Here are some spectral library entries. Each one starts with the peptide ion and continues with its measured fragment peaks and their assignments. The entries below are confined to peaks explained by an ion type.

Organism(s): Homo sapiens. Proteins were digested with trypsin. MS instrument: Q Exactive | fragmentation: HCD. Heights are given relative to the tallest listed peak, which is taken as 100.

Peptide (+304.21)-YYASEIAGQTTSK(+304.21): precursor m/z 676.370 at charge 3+
101.071; 9.7% (imm(Q))
102.055; 21.6% (imm(E))
136.076; 10.8% (imm(Y))
157.134; 2.7% (int. IA-CO)
185.128; 3.2% (int. IA)
186.087; 9.5% (int. GQ)
199.071; 9.0% (int. SE-H2O)
217.082; 5.3% (int. SE)
257.125; 3.0% (int. AGQ)
305.214; 16.2% (intact tag)
440.283; 7.0% (a1)
451.320; 47.8% (y1)
468.278; 36.2% (b1)
520.342; 3.1% (y2-H2O)
538.352; 53.1% (y2)
603.343; 4.7% (a2)
631.341; 32.1% (b2)
639.400; 33.8% (y3)
702.378; 36.1% (b3)
740.447; 21.4% (y4)
771.400; 23.7% (b4-H2O)
789.409; 25.9% (b4)
890.457; 14.2% (a5)
900.442; 15.4% (b5-H2O)
918.452; 100.0% (b5)
925.528; 6.5% (y6)
996.563; 2.9% (y7)
1003.542; 3.6% (a6)
1031.537; 15.2% (b6)
1102.571; 7.0% (b7)
1159.594; 3.2% (b8)
ID confidence: 0.99

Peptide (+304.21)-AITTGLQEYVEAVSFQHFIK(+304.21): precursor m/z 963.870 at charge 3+
101.071; 21.3% (imm(Q))
102.055; 9.8% (imm(E))
110.071; 52.0% (imm(H))
120.081; 18.1% (imm(F))
136.076; 52.6% (imm(Y))
201.123; 13.1% (int. VE-CO)
229.118; 16.0% (int. VE)
240.098; 12.0% (int. QE-H2O)
242.150; 14.7% (int. LQ)
257.139; 11.7% (int. HF-CO)
258.108; 40.7% (int. QE)
285.134; 12.9% (int. HF)
300.155; 11.5% (int. VEA)
305.214; 23.4% (intact tag)
348.256; 14.0% (a1)
376.251; 56.1% (b1)
392.181; 11.4% (int. EYV)
413.193; 10.8% (int. FQH)
424.769; 17.4% (y4 2+)
451.319; 100.0% (y1)
489.335; 47.8% (b2)
564.403; 82.2% (y2)
590.382; 41.9% (b3)
673.421; 9.8% (b4-H2O)
691.434; 25.4% (b4)
711.471; 77.3% (y3)
730.439; 11.0% (b5-H2O)
748.451; 95.9% (b5)
833.542; 11.6% (a6)
848.530; 48.5% (y4)
861.535; 84.7% (b6)
959.565; 12.2% (y5-NH3)
989.594; 32.6% (b7)
1118.637; 54.2% (b8)
1123.658; 9.8% (y6)
1210.688; 22.7% (y7)
1281.699; 24.3% (b9)
1380.779; 20.1% (b10)
ID confidence: 0.99

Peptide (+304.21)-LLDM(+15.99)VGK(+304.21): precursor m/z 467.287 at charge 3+
201.123; 3.3% (int. LD-CO)
229.118; 5.1% (int. LD)
263.069; 11.8% (int. DM(+15.99))
305.214; 31.8% (intact tag)
376.154; 2.8% (int. LDM(+15.99))
390.303; 17.7% (a1)
418.298; 63.1% (b1)
451.320; 37.7% (y1)
503.388; 3.8% (a2)
508.341; 90.3% (y2)
531.382; 29.9% (b2)
607.409; 14.0% (y3)
646.409; 100.0% (b3)
729.445; 6.8% (b4-CH4SO)
793.445; 10.0% (b4)
ID confidence: 0.99